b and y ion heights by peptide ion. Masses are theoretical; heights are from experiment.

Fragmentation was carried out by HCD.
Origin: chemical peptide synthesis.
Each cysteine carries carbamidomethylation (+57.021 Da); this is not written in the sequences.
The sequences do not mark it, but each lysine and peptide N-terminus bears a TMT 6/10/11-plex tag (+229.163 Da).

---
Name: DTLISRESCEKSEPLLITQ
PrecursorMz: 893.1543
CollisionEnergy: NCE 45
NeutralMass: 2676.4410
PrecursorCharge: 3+
mzs: [147.076, 248.124, 345.197, 446.245, 458.277, 522.798, 559.329, 646.329, 672.413, 710.851, 759.445, 889.480, 932.996, 997.517, 1046.043, 1102.585, 1420.694]
intensities: [100, 69, 78, 56, 9, 2, 84, 6, 55, 11, 15, 6, 6, 12, 7, 4, 7]
ann: ["y1", "y2", "b1", "b2", "b6(2+)", "b7(2+)", "b3", "b9(2+)", "b4", "b10(2+)", "b5", "b11(2+)", "b12(2+)", "b13(2+)", "b14(2+)", "b15(2+)", "b10"]

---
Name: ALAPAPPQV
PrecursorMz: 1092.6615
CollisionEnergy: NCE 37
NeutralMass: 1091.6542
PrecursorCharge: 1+
mzs: [246.145, 301.207, 343.198, 414.291, 440.250, 485.328, 511.287, 582.381, 608.340, 653.418]
intensities: [5, 50, 38, 75, 100, 90, 2, 17, 2, 28]
ann: ["y2", "b1", "y3", "b2", "y4", "b3", "y5", "b4", "y6", "b5"]

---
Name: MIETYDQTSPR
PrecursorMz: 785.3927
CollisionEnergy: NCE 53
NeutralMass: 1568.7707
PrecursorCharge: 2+
mzs: [175.119, 272.172, 359.204, 361.211, 460.251, 474.295, 588.310, 603.337, 704.385, 867.448, 982.475]
intensities: [52, 32, 8, 100, 4, 36, 12, 47, 17, 2, 4]
ann: ["y1", "y2", "y3", "b1", "y4", "b2", "y5", "b3", "b4", "b5", "b6"]